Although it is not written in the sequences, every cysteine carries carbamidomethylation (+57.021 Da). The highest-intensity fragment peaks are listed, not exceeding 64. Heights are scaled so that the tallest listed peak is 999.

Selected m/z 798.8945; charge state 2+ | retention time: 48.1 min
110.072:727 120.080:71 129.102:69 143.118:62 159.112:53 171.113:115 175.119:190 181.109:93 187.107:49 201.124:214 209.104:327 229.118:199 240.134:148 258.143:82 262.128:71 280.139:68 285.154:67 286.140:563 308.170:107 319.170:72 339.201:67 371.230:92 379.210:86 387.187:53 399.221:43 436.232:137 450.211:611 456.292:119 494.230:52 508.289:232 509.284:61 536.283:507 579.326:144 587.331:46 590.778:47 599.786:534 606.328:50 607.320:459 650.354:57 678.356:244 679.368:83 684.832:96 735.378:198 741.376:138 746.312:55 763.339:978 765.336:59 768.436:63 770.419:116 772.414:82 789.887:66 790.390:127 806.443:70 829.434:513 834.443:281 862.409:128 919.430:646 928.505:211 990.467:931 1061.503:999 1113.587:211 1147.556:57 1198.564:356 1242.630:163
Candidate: DIGLHAAGVPTDMGSR (99%)
Mods: none
Elemental formula: C66H109N21O23S
Intensity explained: 79%
Bonds covered: 12 of 15
From protein: Amidase family protein (MXAN_2852, Q1D8G0)
Protein positions: 76-91
Species: Myxococcus xanthus
Measured neutral mass: 1595.774 Da
Stretches of unproven order: P10-D12, G14-S15
Labelled peaks:
110.072 727 immonium H
120.080 71 unassigned
129.102 69 unassigned
143.118 62 IG-CO internal
159.112 53 unassigned
171.113 115 IG internal
175.119 190 y1
181.109 93 HA-CO internal
187.107 49 unassigned
201.124 214 a2
209.104 327 HA internal
229.118 199 b2
240.134 148 unassigned
258.143 82 a3
262.128 71 unassigned
280.139 68 HAA internal
285.154 67 unassigned
286.140 563 b3
308.170 107 GLH internal
319.170 72 y3
339.201 67 unassigned
371.230 92 a4
379.210 86 GLHA internal
387.187 53 unassigned
399.221 43 b4
436.232 137 unassigned
450.211 611 y4
456.292 119 unassigned
494.230 52 unassigned
508.289 232 a5
509.284 61 unassigned
536.283 507 b5
579.326 144 a6
587.331 46 unassigned
590.778 47 y12-H2O^2+
599.786 534 y12^2+
606.328 50 unassigned
607.320 459 b6
650.354 57 unassigned
678.356 244 b7
679.368 83 unassigned
684.832 96 y14^2+
735.378 198 b8
741.376 138 y15^2+
746.312 55 y7-NH3
763.339 978 y7
765.336 59 unassigned
768.436 63 unassigned
770.419 116 unassigned
772.414 82 unassigned
789.887 66 prec-H2O^2+
790.390 127 unassigned
806.443 70 unassigned
829.434 513 unassigned
834.443 281 b9
862.409 128 y8
919.430 646 y9
928.505 211 unassigned
990.467 931 y10
1061.503 999 y11
1113.587 211 unassigned
1147.556 57 unassigned
1198.564 356 y12
1242.630 163 unassigned

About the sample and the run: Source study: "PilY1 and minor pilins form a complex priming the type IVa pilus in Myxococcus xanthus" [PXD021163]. Species of origin: Myxococcus xanthus DK 1622. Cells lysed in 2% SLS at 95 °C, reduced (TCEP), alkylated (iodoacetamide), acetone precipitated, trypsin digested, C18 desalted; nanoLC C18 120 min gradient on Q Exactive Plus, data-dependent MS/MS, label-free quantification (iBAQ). Experimental condition: strain: DK1622 derivative. Proteolysis was carried out with trypsin.